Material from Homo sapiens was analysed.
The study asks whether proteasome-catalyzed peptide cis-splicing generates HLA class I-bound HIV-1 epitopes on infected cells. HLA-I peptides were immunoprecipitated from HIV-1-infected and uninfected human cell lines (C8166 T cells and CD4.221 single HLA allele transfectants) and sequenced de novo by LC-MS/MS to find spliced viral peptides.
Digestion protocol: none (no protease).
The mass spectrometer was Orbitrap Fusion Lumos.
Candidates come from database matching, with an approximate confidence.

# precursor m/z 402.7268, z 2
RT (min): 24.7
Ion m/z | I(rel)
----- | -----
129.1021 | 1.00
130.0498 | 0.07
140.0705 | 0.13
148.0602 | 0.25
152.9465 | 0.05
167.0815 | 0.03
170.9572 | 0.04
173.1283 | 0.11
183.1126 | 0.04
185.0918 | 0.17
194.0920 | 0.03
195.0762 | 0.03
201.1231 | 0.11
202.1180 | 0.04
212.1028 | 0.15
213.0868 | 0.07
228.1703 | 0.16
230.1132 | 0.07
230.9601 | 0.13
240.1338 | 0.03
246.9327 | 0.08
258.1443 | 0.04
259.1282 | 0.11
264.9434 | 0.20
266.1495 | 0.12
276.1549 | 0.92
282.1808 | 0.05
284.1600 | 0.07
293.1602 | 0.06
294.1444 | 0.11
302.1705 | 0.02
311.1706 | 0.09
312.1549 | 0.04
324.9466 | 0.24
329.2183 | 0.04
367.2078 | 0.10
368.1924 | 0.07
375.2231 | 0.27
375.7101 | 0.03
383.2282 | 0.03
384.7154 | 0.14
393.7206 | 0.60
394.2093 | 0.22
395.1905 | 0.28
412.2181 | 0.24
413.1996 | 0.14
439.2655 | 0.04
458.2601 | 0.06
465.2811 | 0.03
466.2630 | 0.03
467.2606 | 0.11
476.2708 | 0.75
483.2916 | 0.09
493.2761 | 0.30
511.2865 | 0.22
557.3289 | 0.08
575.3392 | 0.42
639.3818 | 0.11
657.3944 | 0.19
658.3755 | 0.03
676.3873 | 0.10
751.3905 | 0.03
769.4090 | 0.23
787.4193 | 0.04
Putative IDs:
- QTVTVKE: fairly confident, 90%
Modified residues: none
Elemental formula: C34H61N9O13
Calculated mass: 803.4389 Da
Error: +0.2 ppm
Cleavages seen: 6 of 6
Observed mass: 803.439 Da
Peak assignments: 276.1549 [y2]; 476.2708 [y4]; 393.7206 [prec-H2O 2+]; 575.3392 [y5]; 375.2231 [y3]; 148.0602 [y1]; 412.2181 [b4-H2O]; 511.2865 [b5-H2O]; 394.2093 [prec-NH3 2+]; 657.3944 [b6]; 228.1703 [VK internal]; 212.1028 [b2-H2O]; 413.1996 [b4-NH3]; 201.1231 [TV internal]; 259.1282 [y2-NH3]; 639.3818 [b6-H2O]; 173.1283 [TV-CO internal]; 676.3873 [y6]; 311.1706 [b3-H2O]; 557.3289 [y5-H2O]; 213.0868 [b2-NH3]; 284.1600 [TVT-H2O internal]; 230.1132 [b2]; 130.0498 [y1-H2O]; 458.2601 [y4-H2O]; 312.1549 [b3-NH3]; 202.1180 [a2]; 329.2183 [TVK internal]; 183.1126 [TV-H2O internal]; 258.1443 [y2-H2O]; 658.3755 [y6-H2O]; 302.1705 [TVT internal]